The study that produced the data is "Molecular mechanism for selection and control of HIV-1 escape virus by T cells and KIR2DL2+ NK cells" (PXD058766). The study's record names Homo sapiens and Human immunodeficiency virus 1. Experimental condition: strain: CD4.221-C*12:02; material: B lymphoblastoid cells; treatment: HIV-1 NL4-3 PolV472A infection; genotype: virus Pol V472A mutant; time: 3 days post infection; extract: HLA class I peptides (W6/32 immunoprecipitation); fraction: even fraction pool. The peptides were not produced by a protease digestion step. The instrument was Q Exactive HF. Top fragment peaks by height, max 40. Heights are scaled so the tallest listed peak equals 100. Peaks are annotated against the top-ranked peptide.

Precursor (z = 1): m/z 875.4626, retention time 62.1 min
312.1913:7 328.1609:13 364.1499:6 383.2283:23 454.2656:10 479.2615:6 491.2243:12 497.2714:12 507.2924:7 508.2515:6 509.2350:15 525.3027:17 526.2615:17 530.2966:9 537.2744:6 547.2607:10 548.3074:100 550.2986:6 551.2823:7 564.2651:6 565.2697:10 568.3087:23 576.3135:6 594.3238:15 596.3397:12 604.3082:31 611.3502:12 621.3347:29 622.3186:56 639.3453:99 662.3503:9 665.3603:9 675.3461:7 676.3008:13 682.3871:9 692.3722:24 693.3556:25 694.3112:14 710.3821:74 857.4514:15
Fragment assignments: 548.3074 -> y5 | 662.3503 -> y6 +N | 328.1609 -> b4 | 526.2615 -> b6 +PT | 639.3453 -> b7 +L | 710.3821 -> b8 +A | 530.2966 -> y5-H2O | 508.2515 -> b6-H2O | 509.2350 -> b6-NH3 | 621.3347 -> b7-H2O | 622.3186 -> b7-NH3 | 692.3722 -> b8-H2O | 693.3556 -> b8-NH3 | 611.3502 -> a7 | 682.3871 -> a8 | 857.4514 -> precursor-H2O | 312.1913 -> internal PTL | 383.2283 -> internal PTLA
Best match: AAANPTLAF
Confidence: high, 99%
Mods: none
Molecular formula: C40H62N10O12
Monoisotopic mass: 874.4549 Da
Mass error: +0.5 ppm
Matched intensity: 69%
Bonds covered: 5 of 8
Observed mass: 874.455 Da